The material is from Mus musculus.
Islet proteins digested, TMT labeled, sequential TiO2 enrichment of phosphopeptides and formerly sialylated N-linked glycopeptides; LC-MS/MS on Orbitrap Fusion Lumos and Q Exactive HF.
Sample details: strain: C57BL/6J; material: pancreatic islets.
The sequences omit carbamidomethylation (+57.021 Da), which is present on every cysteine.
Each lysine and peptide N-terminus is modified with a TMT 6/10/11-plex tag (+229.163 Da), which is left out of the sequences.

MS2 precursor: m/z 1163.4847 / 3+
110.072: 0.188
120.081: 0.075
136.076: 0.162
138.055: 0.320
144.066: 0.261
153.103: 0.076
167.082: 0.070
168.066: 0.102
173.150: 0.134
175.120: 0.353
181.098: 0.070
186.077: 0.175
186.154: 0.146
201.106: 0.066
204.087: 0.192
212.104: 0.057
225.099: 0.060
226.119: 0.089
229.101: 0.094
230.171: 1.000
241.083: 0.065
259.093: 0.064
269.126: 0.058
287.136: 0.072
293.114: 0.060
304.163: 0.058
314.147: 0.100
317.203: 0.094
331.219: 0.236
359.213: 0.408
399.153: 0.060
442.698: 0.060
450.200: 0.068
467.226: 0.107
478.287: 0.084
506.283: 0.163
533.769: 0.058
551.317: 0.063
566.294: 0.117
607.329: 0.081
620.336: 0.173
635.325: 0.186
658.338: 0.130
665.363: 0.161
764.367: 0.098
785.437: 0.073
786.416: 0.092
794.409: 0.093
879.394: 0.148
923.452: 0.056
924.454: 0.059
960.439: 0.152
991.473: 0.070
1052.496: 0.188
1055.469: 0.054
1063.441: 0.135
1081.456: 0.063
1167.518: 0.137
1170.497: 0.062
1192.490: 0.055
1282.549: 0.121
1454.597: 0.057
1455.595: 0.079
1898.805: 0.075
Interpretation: EFEEDS(ph)DEKEEEGDDDEEEVVYER [high, 99%]
Elemental formula: C136[13C]8H213N30[15N]2O66P | Explained intensity: 57% | Bonds covered: 16 of 23 | From protein: 17S U2 SnRNP complex component HTATSF1 (Htatsf1, Q8BGC0) | Species: Mus musculus
Peak labels: y1+ at 175.120; y2+ at 304.163; y3+ at 467.226; y4+ at 566.294; y5+ at 665.363; y6+ at 794.409; y7+ at 923.452; y8+ at 1052.496; y9+ at 1167.518; y10+ at 1282.549; y12+ at 1454.597; b1+ at 359.213; b2+ at 506.283; b3+ at 635.325; b4+ at 764.367; b5+ at 879.394; y2-NH3+ at 287.136; y3-NH3+ at 450.200; b7-H3PO4+ at 1063.441; b8-H3PO4+ at 1192.490; a1+ at 331.219; a2+ at 478.287; a3+ at 607.329; internal-EE-H2O at 241.083; internal-EE at 259.093; internal-YE at 293.114; immonium F at 120.081; immonium Y at 136.076; tag ion at 230.171; y7+ 13C at 924.454; y12+ 13C at 1455.595